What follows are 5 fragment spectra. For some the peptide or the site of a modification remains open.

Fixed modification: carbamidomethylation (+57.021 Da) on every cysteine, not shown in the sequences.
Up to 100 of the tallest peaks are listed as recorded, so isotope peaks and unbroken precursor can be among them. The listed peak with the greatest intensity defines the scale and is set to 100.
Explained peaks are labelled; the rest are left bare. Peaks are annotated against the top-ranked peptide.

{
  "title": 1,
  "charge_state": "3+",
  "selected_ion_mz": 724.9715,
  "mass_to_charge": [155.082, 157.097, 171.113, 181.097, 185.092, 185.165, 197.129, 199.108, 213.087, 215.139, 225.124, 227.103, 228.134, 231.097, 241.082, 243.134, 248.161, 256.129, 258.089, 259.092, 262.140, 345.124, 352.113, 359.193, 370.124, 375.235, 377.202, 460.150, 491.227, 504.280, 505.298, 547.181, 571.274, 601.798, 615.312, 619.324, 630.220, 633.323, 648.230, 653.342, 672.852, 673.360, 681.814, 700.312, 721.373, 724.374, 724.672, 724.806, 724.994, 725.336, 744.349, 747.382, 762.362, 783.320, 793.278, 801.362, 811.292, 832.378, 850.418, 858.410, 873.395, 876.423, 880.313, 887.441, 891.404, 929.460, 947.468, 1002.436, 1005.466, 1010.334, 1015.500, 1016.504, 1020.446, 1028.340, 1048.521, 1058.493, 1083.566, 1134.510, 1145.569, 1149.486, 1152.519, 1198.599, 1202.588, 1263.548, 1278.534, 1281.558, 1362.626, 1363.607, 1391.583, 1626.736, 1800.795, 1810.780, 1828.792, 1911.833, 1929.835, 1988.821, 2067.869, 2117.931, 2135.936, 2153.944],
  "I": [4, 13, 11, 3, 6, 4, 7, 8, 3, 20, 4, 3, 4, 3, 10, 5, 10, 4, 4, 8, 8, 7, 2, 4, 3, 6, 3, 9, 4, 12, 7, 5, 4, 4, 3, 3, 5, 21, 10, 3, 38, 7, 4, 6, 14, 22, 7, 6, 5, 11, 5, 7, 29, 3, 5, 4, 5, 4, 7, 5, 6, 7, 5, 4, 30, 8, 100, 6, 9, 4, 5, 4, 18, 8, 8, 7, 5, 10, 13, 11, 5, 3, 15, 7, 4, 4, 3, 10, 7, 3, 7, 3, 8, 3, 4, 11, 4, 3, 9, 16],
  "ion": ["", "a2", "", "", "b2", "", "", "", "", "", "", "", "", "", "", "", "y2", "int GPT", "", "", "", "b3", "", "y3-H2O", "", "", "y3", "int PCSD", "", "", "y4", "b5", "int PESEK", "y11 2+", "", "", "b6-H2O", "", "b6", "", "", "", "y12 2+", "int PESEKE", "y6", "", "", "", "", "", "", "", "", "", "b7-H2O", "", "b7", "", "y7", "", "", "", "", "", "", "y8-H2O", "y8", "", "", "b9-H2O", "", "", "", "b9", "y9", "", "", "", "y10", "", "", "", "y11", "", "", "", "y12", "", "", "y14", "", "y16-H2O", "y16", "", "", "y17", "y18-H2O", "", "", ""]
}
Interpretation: SPCSDTYCGPTPESEKETK
Posterior probability: 99%
Precursor mass error: -2.8 ppm | Share of listed intensity explained: 38% | Protein match: Carboxypeptidase B (Cpb1, B2RS76) | Order not shown by the fragments: S1-P2, S4-D5, S14-E15, T18-K19

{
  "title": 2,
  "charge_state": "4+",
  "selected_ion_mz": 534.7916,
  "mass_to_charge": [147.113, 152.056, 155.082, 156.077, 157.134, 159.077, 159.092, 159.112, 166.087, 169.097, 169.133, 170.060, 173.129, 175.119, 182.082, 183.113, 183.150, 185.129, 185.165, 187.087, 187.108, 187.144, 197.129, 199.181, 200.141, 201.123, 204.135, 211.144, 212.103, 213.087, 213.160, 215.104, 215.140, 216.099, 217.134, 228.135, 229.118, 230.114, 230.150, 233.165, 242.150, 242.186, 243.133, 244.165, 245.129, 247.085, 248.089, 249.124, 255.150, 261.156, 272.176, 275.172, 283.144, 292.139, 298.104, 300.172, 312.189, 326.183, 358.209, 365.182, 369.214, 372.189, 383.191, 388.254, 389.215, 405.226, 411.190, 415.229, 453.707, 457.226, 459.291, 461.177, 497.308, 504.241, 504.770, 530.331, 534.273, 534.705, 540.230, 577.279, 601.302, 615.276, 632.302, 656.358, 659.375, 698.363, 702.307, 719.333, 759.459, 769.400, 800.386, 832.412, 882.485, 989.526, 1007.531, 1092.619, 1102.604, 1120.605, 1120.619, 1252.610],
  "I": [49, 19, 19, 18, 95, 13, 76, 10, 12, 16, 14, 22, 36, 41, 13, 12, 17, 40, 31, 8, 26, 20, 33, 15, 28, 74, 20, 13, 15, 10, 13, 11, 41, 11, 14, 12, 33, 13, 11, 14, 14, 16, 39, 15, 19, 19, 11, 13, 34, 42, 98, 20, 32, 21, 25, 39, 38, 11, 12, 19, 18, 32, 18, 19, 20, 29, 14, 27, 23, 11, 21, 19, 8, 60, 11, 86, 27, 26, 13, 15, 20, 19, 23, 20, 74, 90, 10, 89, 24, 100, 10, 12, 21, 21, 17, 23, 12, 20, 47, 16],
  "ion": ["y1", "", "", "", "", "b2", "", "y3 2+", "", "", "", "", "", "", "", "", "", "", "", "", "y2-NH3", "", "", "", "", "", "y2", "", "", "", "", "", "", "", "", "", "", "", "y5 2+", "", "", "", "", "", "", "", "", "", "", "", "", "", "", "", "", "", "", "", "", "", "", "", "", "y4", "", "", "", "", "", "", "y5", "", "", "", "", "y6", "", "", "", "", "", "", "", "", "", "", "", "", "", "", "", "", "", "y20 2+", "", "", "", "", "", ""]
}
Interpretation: TGHRSDLALAPTPTTSAAALGK
Posterior probability: 90%
Precursor mass error: +1.8 ppm | Share of listed intensity explained: 10% | Protein match: Exocyst complex component 3-like protein (Exoc3l, Q3T9C8) | Order not shown by the fragments: T1-G2, H3-S16

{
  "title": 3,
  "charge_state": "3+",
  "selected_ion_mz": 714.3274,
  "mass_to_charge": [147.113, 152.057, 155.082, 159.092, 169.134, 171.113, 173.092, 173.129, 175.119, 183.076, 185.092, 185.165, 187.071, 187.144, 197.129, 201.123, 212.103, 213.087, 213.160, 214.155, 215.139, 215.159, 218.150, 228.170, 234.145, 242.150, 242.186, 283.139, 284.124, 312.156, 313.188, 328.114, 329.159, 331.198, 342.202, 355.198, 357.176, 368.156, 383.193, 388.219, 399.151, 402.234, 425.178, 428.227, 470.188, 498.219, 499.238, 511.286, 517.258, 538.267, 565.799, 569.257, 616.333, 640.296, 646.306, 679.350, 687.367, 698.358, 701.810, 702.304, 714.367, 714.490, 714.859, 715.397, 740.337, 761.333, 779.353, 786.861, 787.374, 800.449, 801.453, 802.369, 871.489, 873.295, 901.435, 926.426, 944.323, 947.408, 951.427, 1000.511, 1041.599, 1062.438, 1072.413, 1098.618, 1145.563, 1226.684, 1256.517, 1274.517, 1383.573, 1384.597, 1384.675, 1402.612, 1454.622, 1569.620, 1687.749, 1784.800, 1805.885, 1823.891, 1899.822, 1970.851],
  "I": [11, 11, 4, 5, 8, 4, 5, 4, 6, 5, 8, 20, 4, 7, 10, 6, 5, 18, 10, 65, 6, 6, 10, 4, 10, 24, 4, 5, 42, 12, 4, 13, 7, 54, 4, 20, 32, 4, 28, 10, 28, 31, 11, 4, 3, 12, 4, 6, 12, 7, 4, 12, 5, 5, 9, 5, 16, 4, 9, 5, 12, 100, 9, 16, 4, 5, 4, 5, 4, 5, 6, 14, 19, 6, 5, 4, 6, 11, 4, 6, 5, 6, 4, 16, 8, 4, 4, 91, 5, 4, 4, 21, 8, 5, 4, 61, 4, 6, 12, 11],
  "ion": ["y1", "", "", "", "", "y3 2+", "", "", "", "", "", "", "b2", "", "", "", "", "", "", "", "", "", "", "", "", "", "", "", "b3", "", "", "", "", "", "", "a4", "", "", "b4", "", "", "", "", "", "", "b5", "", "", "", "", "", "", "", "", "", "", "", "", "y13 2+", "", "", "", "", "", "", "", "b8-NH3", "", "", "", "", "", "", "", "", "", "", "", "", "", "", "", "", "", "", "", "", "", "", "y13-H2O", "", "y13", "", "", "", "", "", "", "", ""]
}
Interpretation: DAPVDQLGAEHCYDASAPPK
Posterior probability: 85%
Competing matches: other [15%]
Precursor mass error: +3.4 ppm | Share of listed intensity explained: 13% | Protein match: Endonuclease III-like protein 1 (Nthl1, B2RSG2) | Order not shown by the fragments: D1-A2, Q6-L7, G8-A17

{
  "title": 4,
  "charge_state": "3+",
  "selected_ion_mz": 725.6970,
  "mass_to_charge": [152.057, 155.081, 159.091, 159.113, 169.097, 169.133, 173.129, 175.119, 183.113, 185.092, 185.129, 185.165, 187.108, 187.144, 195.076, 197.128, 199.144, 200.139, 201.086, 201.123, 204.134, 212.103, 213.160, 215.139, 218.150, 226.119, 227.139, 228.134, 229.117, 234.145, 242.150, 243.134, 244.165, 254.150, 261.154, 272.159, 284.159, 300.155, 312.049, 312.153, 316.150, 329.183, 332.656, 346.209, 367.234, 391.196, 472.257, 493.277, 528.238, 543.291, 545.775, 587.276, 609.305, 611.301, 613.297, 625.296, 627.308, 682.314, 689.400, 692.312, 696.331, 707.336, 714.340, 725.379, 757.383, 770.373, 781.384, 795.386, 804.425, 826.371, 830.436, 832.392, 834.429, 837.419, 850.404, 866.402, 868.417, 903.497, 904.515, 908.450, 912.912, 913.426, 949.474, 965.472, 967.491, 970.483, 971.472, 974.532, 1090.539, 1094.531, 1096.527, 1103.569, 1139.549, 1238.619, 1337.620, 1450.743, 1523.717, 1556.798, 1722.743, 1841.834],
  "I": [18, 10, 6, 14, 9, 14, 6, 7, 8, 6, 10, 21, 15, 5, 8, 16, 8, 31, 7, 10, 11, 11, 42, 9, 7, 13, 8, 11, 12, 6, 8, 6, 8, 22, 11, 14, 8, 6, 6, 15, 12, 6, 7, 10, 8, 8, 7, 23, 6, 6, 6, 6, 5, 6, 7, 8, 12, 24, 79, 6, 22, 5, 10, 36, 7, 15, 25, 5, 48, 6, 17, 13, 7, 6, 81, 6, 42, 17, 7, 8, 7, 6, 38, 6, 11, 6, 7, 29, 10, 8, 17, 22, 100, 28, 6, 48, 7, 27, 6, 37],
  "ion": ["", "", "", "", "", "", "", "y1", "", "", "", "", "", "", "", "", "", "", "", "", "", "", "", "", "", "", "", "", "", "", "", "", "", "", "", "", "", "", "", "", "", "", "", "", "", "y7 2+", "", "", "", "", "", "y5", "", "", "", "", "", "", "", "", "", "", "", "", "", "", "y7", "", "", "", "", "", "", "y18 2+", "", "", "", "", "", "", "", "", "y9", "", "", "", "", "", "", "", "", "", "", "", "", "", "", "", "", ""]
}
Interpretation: GSFPLAASGPAQAAPAPPPEDAR
Posterior probability: 60%
Competing matches: other [40%]

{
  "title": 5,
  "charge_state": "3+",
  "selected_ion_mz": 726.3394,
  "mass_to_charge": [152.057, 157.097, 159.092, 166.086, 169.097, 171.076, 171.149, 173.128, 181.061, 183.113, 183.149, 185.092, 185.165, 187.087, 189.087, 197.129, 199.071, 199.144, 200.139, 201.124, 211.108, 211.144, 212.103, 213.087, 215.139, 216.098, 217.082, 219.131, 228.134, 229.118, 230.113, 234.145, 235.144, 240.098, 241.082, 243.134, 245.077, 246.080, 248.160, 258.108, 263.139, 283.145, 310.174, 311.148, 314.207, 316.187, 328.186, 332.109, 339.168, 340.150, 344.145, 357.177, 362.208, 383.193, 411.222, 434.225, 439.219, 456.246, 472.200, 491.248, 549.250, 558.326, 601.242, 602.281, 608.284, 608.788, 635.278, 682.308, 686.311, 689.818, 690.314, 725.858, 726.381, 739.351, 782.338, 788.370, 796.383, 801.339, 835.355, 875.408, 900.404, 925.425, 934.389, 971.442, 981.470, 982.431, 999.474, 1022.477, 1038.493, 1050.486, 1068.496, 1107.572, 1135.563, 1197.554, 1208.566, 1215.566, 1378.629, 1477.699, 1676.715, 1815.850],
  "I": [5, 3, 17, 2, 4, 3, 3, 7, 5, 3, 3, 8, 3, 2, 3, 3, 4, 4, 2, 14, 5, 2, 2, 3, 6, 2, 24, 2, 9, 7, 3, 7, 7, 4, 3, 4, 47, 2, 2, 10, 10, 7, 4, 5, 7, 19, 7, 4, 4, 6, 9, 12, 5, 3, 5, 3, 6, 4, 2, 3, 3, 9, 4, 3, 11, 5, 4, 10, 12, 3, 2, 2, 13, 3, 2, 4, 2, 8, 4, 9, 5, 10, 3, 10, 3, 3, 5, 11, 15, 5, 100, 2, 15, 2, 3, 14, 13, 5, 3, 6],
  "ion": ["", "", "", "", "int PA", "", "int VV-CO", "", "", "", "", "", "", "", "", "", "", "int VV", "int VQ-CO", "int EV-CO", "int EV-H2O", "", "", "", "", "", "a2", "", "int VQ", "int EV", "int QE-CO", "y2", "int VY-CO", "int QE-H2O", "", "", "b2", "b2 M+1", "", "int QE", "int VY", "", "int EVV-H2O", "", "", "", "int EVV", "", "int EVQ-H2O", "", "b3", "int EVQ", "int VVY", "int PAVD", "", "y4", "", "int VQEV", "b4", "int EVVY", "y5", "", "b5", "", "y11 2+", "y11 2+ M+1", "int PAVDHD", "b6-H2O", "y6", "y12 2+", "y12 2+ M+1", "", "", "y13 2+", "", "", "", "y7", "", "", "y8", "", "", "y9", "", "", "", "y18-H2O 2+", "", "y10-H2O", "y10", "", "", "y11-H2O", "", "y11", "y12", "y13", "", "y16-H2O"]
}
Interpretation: DEVQEVVYFPAVDHDAESK
Posterior probability: 99%
Precursor mass error: +0.2 ppm | Share of listed intensity explained: 63% | Protein match: Secernin-1 (Scrn1, Q9CZC8) | Order not shown by the fragments: D1-E2, A16-E17, S18-K19

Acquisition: Sample from Mus musculus. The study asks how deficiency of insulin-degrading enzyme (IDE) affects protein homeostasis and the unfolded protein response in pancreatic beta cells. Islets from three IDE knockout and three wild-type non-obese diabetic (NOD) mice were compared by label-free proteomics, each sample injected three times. Enzyme used for proteolysis: trypsin. Acquired on timsTOF. Processing: isotope clusters collapsed and converted to charge 1; other peaks left as measured.